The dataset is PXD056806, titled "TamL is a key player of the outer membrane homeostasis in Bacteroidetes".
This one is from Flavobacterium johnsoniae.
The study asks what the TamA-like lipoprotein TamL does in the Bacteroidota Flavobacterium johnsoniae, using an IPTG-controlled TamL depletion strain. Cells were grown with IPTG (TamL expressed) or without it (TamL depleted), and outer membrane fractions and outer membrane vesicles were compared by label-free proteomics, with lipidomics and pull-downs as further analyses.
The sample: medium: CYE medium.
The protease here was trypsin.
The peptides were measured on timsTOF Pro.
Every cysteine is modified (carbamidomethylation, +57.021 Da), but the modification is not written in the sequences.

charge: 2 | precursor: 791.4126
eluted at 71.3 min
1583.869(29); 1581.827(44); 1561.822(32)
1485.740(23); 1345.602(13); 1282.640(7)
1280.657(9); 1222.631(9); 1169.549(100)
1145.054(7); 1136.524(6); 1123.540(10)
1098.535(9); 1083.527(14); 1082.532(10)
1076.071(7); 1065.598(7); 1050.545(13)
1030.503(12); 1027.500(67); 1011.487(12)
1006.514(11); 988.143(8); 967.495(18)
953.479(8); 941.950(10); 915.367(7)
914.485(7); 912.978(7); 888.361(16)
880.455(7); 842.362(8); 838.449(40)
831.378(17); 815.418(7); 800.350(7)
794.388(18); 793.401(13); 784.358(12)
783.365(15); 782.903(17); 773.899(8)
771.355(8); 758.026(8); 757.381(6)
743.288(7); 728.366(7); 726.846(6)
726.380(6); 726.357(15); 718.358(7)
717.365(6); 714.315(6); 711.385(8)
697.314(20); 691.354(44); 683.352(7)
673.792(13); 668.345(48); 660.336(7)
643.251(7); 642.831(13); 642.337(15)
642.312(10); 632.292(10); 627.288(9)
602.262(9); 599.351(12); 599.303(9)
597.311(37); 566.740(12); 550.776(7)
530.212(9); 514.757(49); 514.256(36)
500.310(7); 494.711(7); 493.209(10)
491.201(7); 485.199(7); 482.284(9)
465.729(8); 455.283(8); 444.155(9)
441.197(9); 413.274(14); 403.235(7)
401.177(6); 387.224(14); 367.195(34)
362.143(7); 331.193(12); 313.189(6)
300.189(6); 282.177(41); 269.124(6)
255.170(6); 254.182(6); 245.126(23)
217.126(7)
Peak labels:
282.177 b3-H2O
300.189 b3
367.195 y3
387.224 SVLS internal
413.274 b4
500.310 b5
597.311 y5
668.345 y6
691.354 y13++
726.357 b7-H2O
782.903 precursor-NH3++
838.449 y8
914.485 b9
967.495 y9
1082.532 y10
1083.527 y10 isotope
1098.535 b11-H2O
1169.549 y11
1282.640 y12
1581.827 precursor
Suggested sequence: ISVLSDEGIAMVGYK
Confidence: very high
PTMs: none
Chemical formula: C70H116N16O23S
Monoisotopic mass: 1580.8120 Da
Explained intensity: 36%
Backbone bonds with an ion: 9 of 14
Order not fixed by the main ion series: I1-S2, G8-I9, M11-V12, G13-K15